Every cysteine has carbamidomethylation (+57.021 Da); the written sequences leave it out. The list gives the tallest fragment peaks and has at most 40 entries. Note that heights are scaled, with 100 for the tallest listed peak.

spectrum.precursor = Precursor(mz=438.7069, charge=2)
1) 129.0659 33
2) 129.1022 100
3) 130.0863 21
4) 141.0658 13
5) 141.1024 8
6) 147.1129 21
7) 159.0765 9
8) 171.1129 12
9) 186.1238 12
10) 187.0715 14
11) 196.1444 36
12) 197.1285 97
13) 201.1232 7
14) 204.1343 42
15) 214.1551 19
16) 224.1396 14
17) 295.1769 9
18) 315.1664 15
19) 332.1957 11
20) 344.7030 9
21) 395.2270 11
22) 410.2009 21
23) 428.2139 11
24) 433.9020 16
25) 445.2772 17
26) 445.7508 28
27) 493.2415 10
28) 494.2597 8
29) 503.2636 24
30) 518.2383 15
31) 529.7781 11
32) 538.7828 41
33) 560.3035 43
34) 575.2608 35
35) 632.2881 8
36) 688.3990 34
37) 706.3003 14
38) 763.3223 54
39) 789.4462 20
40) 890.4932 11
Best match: IGMGPCGGK [0.99]
Modified residues: only the fixed ones
Elemental formula: C35H61N11O11S2
Theoretical neutral mass: 875.3993 Da
Share of listed intensity explained: 35%
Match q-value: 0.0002
Measured neutral mass: 875.399 Da
Peak labels: 129.1022 = y1-18; 763.3223 = y8; 204.1343 = y2; 575.2608 = y6; 147.1129 = y1; 130.0863 = y1-17; 518.2383 = y5; 706.3003 = y7; 186.1238 = y2-18; 171.1129 = b2

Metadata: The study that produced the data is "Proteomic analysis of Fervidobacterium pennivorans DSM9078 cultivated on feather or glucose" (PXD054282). Derived from Fervidobacterium pennivorans DSM 9078. Sample details: strain: DSM 9078; genome: CP003260. The digestion used trypsin. Note that the instrument was Orbitrap Exploris 480.